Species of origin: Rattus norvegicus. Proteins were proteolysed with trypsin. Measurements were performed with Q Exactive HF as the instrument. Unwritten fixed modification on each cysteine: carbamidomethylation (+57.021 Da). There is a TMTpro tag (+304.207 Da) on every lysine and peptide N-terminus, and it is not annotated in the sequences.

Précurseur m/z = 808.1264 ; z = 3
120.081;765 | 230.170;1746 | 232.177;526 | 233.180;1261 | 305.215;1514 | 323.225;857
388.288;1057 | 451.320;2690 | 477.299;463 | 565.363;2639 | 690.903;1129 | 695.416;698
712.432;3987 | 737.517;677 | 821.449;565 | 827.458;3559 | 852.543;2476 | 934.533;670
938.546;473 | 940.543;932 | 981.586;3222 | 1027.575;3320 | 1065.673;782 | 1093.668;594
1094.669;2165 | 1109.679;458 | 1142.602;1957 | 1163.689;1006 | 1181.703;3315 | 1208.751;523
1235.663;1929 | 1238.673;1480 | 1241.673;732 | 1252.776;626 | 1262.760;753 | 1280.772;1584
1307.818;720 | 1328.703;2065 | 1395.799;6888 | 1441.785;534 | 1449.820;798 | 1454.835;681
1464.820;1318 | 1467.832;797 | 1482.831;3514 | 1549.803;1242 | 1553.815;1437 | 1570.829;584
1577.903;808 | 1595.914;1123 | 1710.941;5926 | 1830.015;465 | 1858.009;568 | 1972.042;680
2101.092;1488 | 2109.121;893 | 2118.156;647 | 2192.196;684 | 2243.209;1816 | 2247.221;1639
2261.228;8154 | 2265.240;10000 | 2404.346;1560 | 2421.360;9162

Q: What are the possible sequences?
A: KDEISVDSLDFNK - 99%

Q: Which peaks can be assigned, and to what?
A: y1 at 451.32, y2 at 565.36, y3 at 712.43, y4 at 827.46, y5 at 940.54, y6 at 1027.58, y7 at 1142.60, y8 at 1241.67, y9 at 1328.70, y10 at 1441.79, y11 at 1570.83, b1 at 737.52, b2 at 852.54, b3 at 981.59, b4 at 1094.67, b5 at 1181.70, b6 at 1280.77, b7 at 1395.80, b8 at 1482.83, b9 at 1595.91, b10 at 1710.94, b11 at 1858.01, b12 at 1972.04, y11-NH3 at 1553.82, b5-H2O at 1163.69, b6-H2O at 1262.76, b8-H2O at 1464.82, b9-H2O at 1577.90, a6 at 1252.78, a8 at 1454.84, a11 at 1830.02, imm F at 120.08, whole tag at 305.22

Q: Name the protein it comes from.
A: Serine/threonine-protein phosphatase 2A 55 kDa regulatory subunit B alpha isoform (Ppp2r2a, P36876), residues 405 to 417 (shared; other genes: 1).

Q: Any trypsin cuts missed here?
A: The number of missed sites is 1: after K1.

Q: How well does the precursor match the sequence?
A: Error 0.0 ppm vs. calculated m/z 808.1264.